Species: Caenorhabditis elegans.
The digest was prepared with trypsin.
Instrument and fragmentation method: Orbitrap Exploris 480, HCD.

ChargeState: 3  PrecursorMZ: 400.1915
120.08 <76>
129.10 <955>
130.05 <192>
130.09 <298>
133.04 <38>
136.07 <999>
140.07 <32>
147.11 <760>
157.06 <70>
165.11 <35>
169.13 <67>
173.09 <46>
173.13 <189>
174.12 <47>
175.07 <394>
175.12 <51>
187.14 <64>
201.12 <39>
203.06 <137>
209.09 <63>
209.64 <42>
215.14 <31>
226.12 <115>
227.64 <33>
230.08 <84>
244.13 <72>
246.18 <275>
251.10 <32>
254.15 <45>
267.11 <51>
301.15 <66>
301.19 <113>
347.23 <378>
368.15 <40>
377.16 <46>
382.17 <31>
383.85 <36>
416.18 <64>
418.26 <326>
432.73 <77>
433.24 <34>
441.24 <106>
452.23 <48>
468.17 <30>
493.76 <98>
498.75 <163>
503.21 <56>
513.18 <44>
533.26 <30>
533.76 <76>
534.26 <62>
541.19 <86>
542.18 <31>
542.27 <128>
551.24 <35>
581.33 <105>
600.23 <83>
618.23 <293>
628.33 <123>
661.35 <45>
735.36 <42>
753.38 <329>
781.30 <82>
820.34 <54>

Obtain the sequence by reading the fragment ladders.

A precursor at m/z 400.1915 with charge 3+ means a neutral mass of 1197.553 Da.

y ions, from the C-terminus, starting at water plus a proton (19.018):
y1 147.11: +128.09 = K
y2 246.18: +99.07 = V
y3 347.23: +101.05 = T
y4 418.26: +71.03 = A
y5 581.33: +163.07 = Y
y7 753.38: +172.05 = a gap that may be D + G (this step gives no order)
Taking the last y ion from MH+ leaves 445.18 = a gap, not read here

Starting from a proton (1.007), the b series reads from the N-terminus:
b2 203.06: +202.05 = a gap that may be D + S (this step gives no order)
b? 503.21: +300.15 = a gap, not read here
b? 618.23: +115.02 = D
b? 781.30: +163.07 = Y

Given the precursor mass, the b ion at 203.06 and the y ion at 753.38 break bonds that are 243.13 apart: a gap that may be D + K, or R + S (this step gives no order)
Given the precursor mass, the b ion at 503.21 and the y ion at 753.38 break bonds that are 57.02 apart: G

These steps get as far as <gap 202.05><gap 243.13>GDYATVK, leaving the gaps open.

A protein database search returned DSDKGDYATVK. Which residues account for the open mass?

202.05 Da is DS, whose residues add up to 202.059.
243.13 Da is DK, whose residues add up to 243.122.
Calculated mass 1197.551 Da; observed 1197.553 Da.

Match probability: 99%
Fragment matches: {"147.11": "y1 +K", "246.18": "y2 +V", "347.23": "y3 +T", "174.12": "y3++", "418.26": "y4 +A", "209.64": "y4++", "581.33": "y5 +Y", "753.38": "y7 +GD", "441.24": "y8++ +K", "498.75": "y9++ +D", "203.06": "b2 +DS", "503.21": "b5 +DKG", "618.23": "b6 +D", "781.30": "b7 +Y", "129.10": "y1-H2O", "130.09": "y1-NH3", "165.11": "y3-H2O++", "201.12": "y4-NH3++", "735.36": "y7-H2O", "432.73": "y8-NH3++", "533.26": "y10-H2O++", "600.23": "b6-H2O", "175.07": "a2", "173.09": "int. AT", "244.13": "int. DK", "301.15": "int. DKG", "416.18": "int. DKGD", "136.07": "Imm-Y"}